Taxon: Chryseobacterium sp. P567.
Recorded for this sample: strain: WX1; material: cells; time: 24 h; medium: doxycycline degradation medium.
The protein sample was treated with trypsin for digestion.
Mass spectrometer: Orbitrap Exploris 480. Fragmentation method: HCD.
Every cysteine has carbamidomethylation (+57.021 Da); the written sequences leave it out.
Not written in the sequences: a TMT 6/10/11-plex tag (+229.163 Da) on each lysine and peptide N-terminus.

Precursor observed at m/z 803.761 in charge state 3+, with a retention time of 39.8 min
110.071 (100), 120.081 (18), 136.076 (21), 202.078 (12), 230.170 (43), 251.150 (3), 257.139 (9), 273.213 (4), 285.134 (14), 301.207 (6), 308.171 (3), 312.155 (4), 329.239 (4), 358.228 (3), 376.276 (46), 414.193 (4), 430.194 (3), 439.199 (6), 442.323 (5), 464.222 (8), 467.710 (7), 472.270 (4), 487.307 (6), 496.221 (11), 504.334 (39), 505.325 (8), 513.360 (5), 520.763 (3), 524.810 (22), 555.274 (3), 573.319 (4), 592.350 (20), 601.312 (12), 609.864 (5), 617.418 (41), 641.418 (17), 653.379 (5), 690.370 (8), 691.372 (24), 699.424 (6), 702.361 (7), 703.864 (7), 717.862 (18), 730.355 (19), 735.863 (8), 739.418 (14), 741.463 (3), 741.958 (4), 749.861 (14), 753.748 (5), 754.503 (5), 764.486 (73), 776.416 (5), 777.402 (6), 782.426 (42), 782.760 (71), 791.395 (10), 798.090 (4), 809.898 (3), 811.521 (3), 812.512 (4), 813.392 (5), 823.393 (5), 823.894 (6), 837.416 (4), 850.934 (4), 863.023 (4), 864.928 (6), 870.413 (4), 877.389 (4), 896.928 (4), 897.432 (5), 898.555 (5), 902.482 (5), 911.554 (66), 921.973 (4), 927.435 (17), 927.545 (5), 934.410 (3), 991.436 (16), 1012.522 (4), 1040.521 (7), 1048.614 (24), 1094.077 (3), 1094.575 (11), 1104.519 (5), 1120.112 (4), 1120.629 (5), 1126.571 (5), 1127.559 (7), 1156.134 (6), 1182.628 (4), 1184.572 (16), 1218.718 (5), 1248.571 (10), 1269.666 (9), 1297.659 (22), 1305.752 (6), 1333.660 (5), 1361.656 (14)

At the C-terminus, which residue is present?
K = lysine.

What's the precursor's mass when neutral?
Evaluating 3 × (m/z − 1.00728) gives 2408.261 Da.

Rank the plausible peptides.
AGGGEEM[+15.9949]GGLSGLHFFLQK
Conf.: 99%
Other contenders: n/a

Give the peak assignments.
110.07 -> H immonium, 120.08 -> F immonium, 230.17 -> whole tag, 251.15 -> internal LH, 257.14 -> internal HF-CO, 273.21 -> a1, 285.13 -> internal HF, 301.21 -> b1, 308.17 -> internal GLH, 358.23 -> b2, 376.28 -> y1, 472.27 -> b4, 487.31 -> y2-NH3, 504.33 -> y2, 524.81 -> y6²⁺, 573.32 -> a5, 601.31 -> b5, 609.86 -> y8²⁺, 617.42 -> y3, 653.38 -> y9²⁺, 702.36 -> a6, 730.36 -> b6, 749.86 -> b14²⁺, 764.49 -> y4, 782.43 -> p-CH4SO³⁺, 782.76 -> p-CH4SO³⁺ 13C, 798.09 -> p-NH3³⁺, 813.39 -> b7-CH4SO, 823.39 -> b15²⁺, 823.89 -> b15²⁺ 13C, 870.41 -> b8-CH4SO, 877.39 -> b7, 896.93 -> b16²⁺, 897.43 -> b16²⁺ 13C, 911.55 -> y5, 927.44 -> b9-CH4SO, 934.41 -> b8, 991.44 -> b9, 1040.52 -> b10-CH4SO, 1048.61 -> y6, 1104.52 -> b10, 1127.56 -> b11-CH4SO, 1184.57 -> b12-CH4SO, 1218.72 -> y8, 1248.57 -> b12, 1297.66 -> b13-CH4SO, 1305.75 -> y9, 1333.66 -> a13, 1361.66 -> b13

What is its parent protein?
Phenylacetic acid degradation bifunctional protein PaaZ (paaZ, A0AAD0YY87, Chryseobacterium indologenes), residues 481 to 499.

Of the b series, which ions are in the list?
b1, b2, b4, b5, b6, b7, b8, b9, b10, b12, b13, b14, b15 and b16.